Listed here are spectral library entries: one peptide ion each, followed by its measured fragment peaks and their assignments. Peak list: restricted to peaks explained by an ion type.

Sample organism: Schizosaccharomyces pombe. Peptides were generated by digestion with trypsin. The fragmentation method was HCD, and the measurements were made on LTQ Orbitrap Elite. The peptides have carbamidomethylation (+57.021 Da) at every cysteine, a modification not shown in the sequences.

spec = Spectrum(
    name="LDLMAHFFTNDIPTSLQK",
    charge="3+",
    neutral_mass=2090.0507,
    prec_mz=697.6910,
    ions=[(201.124, 55, "a2"), (229.118, 107, "b2"), (230.077, 22, "int(ND)"), (275.170, 33, "y2"), (331.125, 39, "int(TND)"), (337.197, 243, "y6^2+"), (342.202, 38, "b3"), (388.254, 21, "y3"), (475.285, 32, "y4"), (527.278, 38, "int(PTSLQ)"), (576.334, 38, "y5"), (644.296, 21, "b11-H2O^2+"), (644.785, 23, "b11-NH3^2+"), (645.285, 27, "b11-NH3^2+ isotope"), (653.298, 201, "b11^2+"), (655.376, 30, "y6-H2O"), (673.387, 1000, "y6"), (681.334, 28, "b6"), (701.333, 22, "b12-NH3^2+"), (786.469, 51, "y7"), (828.415, 48, "b7"), (901.481, 31, "y8"), (931.967, 46, "y16^2+"), (975.474, 68, "b8"), (980.987, 19, "y17-NH3^2+"), (989.479, 47, "y17^2+"), (1015.526, 20, "y9"), (1076.514, 46, "b9"), (1190.553, 32, "b10"), (1288.552, 29, "b11-NH3"), (1305.590, 348, "b11"), (1418.683, 81, "b12")]
)
How sure: high, 99%